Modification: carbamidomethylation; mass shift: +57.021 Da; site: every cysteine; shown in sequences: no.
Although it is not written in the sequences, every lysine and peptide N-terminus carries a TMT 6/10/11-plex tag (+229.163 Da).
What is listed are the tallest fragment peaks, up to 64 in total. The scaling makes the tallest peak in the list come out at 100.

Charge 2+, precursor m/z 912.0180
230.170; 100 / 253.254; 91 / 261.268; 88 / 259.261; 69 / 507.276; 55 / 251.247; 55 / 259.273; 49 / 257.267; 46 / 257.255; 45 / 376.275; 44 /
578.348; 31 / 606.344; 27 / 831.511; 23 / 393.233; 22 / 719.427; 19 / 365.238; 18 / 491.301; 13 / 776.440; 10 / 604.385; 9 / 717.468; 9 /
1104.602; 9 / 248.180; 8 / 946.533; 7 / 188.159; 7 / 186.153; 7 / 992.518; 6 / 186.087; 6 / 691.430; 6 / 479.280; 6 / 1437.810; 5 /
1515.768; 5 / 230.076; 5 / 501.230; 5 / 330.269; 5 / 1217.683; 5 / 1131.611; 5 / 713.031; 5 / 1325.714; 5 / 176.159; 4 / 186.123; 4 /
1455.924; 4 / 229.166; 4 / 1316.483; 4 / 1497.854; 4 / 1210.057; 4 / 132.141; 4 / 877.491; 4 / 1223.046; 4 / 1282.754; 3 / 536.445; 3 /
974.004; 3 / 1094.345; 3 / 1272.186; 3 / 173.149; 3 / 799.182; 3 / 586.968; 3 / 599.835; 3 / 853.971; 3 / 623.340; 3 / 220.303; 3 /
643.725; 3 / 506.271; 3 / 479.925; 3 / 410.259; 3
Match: YNVLGTN[Deamidated]NIIDK (99%)
Modifications: deamidation on N7
Formula: C76[13C]8H137N17[15N]2O25
Intensity explained: 42%
Backbone bonds with an ion: 11 of 11
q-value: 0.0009
Protein's organism: Mytilus galloprovincialis
Matched peaks: 230.17 [cleaved tag], 365.24 [a1], 376.28 [y1], 393.23 [b1], 479.28 [a2], 491.30 [y2], 507.28 [b2], 578.35 [a3], 604.39 [y3], 606.34 [b3], 691.43 [a4], 717.47 [y4], 719.43 [b4], 776.44 [b5], 831.51 [y5], 877.49 [b6], 946.53 [y6], 992.52 [b7], 1104.60 [y8], 1217.68 [y9]

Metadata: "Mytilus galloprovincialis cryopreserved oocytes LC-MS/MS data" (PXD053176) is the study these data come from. Derived from Mytilus galloprovincialis. Protein extraction, acetone precipitation, TCEP reduction, iodoacetamide alkylation, trypsin digestion, TMT10plex labelling, multiplexing and pre-fractionation into 8 fractions; LC-ESI-MS/MS on an LTQ Orbitrap Elite. Recorded for this sample: material: oocytes; multiplexed conditions: seawater control, DMSO 1.5 M, ethylene glycol 1.5 M, each cryoprotectant with flash freezing or monitored slow freezing; fraction: 5. Proteolysis: trypsin. MS used: LTQ Orbitrap Elite.